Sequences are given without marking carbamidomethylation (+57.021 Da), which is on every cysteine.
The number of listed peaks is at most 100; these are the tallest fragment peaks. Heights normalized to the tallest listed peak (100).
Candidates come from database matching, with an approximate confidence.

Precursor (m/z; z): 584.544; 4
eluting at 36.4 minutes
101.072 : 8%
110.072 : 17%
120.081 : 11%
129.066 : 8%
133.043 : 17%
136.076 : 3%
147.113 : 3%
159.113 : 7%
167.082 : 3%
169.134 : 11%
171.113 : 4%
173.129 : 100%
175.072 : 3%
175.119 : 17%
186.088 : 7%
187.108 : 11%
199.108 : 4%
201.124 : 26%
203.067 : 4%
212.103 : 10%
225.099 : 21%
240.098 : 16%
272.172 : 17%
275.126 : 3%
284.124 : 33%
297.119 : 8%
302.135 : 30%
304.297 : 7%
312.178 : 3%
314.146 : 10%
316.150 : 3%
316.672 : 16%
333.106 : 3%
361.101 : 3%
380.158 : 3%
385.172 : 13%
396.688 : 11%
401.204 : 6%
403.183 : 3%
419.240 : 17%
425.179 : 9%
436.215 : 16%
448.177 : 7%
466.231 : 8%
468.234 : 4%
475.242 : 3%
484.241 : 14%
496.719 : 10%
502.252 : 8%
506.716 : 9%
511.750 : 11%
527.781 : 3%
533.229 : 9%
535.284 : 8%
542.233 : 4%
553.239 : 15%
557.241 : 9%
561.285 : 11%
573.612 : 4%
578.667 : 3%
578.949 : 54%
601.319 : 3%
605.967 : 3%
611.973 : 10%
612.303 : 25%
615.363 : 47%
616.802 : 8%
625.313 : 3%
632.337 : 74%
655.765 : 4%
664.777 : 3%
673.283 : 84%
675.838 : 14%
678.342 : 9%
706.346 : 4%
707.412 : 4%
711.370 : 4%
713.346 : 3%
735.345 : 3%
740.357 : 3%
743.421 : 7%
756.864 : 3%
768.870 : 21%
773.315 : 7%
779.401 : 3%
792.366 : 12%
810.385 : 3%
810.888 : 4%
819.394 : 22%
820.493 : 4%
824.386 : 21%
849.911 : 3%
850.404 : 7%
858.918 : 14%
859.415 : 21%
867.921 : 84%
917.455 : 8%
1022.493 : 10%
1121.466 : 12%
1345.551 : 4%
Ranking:
#1 SLDSVVPTGETQVSSHVHYHR	secure
Molecular formula: C100H155N31O34
Calculated monoisotopic mass: 2334.1353 Da
Share of listed intensity explained: 52%
Taxon: Homo sapiens
Order not fixed by the main ion series: S1-L2, S15-H16
Fragment annotation:
101.072,imm. Q
110.072,imm. H
136.076,imm. Y
159.113,int(SV-CO)
171.113,int(PT-CO)
173.129,a2
175.072,int(SS)
175.119,y1
187.108,int(SV)
199.108,int(PT)
201.124,b2
203.067,int(DS)
225.099,int(SH)
284.124,int(DSV-H2O)
302.135,int(DSV)
312.178,y2
316.150,b3
385.172,b4-H2O
401.204,int(DSVV)
403.183,b4
468.234,y7^2+
475.242,y3
484.241,b5-H2O
502.252,b5
511.750,y8^2+
561.285,y9^2+
578.949,y15^3+
601.319,b6
611.973,y16^3+
612.303,y4
616.802,y10-NH3^2+
625.313,y10^2+
675.838,y11^2+
711.370,y5
740.357,y12^2+
768.870,y13^2+
810.385,y14-H2O^2+
810.888,y14-NH3^2+
819.394,y14^2+
858.918,y15-H2O^2+
859.415,y15-NH3^2+
867.921,y15^2+
917.455,y16^2+
1022.493,y8

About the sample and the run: The sample is from Homo sapiens. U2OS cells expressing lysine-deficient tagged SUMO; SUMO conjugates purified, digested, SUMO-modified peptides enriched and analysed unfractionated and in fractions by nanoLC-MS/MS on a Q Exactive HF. Conditions of this sample: strain: U2OS; material: cells; method: Q Exactive HF; fraction: F4. Digested with trypsin. How were the ions fragmented? By HCD.